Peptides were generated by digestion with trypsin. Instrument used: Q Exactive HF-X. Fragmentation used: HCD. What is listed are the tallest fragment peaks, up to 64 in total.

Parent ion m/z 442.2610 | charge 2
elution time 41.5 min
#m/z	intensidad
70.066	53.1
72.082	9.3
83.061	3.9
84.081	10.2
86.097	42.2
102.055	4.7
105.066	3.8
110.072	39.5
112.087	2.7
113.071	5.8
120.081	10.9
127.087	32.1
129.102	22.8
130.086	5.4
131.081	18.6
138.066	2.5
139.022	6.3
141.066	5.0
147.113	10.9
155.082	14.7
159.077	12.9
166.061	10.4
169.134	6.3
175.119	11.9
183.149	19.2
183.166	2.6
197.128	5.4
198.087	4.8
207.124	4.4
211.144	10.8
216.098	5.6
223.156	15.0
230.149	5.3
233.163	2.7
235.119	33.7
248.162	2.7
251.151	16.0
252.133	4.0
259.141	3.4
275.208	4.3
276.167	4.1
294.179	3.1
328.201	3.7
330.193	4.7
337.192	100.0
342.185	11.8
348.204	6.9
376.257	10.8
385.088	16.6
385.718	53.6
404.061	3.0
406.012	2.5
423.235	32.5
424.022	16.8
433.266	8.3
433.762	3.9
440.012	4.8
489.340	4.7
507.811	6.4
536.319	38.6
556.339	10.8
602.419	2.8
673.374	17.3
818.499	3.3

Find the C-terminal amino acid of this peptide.
Arginine, written R.

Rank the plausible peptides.
LPHLFTR 99%

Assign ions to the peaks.
175.119 y1, 276.167 y2, 423.235 y3, 536.319 y4, 673.374 y5, 337.192 y5++, 385.718 y6++, 211.144 b2, 348.204 b3, 259.141 y2-NH3, 330.193 b3-H2O, 183.149 a2, 207.124 PH-CO internal, 223.156 HL-CO internal, 235.119 PH internal, 251.151 HL internal, 70.066 immonium P, 86.097 immonium L/I, 110.072 immonium H, 112.087 immonium R-NH3, 120.081 immonium F